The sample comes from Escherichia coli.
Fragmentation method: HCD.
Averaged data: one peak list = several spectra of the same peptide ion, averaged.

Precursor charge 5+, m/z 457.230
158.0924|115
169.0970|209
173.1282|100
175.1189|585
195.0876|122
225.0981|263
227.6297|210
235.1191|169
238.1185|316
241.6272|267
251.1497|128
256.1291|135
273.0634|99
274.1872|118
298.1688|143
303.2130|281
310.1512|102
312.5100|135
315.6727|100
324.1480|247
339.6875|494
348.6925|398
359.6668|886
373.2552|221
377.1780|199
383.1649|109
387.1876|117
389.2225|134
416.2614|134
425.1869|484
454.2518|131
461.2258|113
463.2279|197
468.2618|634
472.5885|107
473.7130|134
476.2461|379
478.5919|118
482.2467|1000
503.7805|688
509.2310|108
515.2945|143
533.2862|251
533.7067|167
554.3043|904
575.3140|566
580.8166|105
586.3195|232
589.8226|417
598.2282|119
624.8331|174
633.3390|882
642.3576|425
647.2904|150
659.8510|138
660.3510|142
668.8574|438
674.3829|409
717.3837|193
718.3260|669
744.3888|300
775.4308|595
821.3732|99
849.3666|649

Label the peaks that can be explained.
158.09: y1-NH3, 169.10: PA internal, 175.12: y1, 195.09: HG internal, 225.10: b2, 238.12: PAS-H2O internal, 256.13: PAS internal, 310.15: TAH internal, 312.51: y8(3+), 324.15: b6(2+), 359.67: b7(2+), 416.26: y4, 425.19: b8(2+), 461.23: b4, 468.26: y8(2+), 473.71: b9(2+), 478.59: y14(3+), 503.78: y9(2+), 509.23: b10(2+), 554.30: y10(2+), 580.82: y11-H2O(2+), 589.82: y11(2+), 633.34: y12(2+), 642.36: y6, 647.29: b6, 659.85: y13-H2O(2+), 660.35: y13-H2O(2+) iso1, 668.86: y13(2+), 717.38: y14(2+), 718.33: b7, 821.37: a8, 849.37: b8

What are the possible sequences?
SHVHGEAMPASATAHRPELAGR
Probability: 99%

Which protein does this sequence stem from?
Oxygen-dependent coproporphyrinogen-III oxidase (hemF, P36553), residues 63 to 84.

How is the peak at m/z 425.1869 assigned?
The annotation at m/z 425.1869 is b8(2+), which stands for the first 8 residues (SHVHGEAM), charge 2+.

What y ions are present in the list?
y1, y4, y6, y8, y9, y10, y11, y12, y13 and y14.

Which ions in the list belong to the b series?
b2, b4, b6, b7, b8, b9 and b10.